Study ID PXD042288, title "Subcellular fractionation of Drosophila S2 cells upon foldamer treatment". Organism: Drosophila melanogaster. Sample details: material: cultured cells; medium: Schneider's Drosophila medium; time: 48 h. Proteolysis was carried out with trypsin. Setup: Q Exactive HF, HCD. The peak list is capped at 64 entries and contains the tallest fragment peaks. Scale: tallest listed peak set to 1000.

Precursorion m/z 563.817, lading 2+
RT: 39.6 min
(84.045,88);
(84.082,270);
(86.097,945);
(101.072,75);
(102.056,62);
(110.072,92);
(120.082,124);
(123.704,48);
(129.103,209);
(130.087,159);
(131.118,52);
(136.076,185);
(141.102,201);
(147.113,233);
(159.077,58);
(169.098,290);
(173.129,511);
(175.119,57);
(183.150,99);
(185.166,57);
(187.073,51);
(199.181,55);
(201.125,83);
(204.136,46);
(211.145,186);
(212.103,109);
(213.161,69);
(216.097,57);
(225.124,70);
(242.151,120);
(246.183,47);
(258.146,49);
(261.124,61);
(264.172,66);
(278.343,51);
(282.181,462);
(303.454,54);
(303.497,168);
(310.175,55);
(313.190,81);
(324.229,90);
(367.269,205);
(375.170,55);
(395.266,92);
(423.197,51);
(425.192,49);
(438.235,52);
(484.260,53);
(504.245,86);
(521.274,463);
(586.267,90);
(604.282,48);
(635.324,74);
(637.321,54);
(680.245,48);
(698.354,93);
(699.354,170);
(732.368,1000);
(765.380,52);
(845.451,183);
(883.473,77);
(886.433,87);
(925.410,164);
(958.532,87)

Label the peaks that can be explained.
147.113 y1; 310.175 y2; 521.274 y4; 732.368 y6; 845.451 y7; 958.532 y8; 169.098 b2; 282.181 b3; 395.266 b4; 129.103 y1-H2O; 130.087 y1-NH3; 504.245 y4-NH3; 264.172 b3-H2O; 141.102 a2; 367.269 a4; 183.150 internal PL-CO; 211.145 internal PL; 212.103 internal PN; 324.229 internal PLI; 423.197 internal PNPN; 586.267 internal PNPNY; 84.082 imm(K-NH3); 86.097 imm(L/I); 136.076 imm(Y)

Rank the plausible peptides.
APLIPNPNYK, 0.99

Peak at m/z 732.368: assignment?
What appears at m/z 732.368 is y6, namely the last 6 residues (PNPNYK), charge 1+.

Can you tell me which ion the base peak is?
The ion y6 gives the peak at m/z 732.368; it corresponds to the last 6 residues (PNPNYK), charge 1+.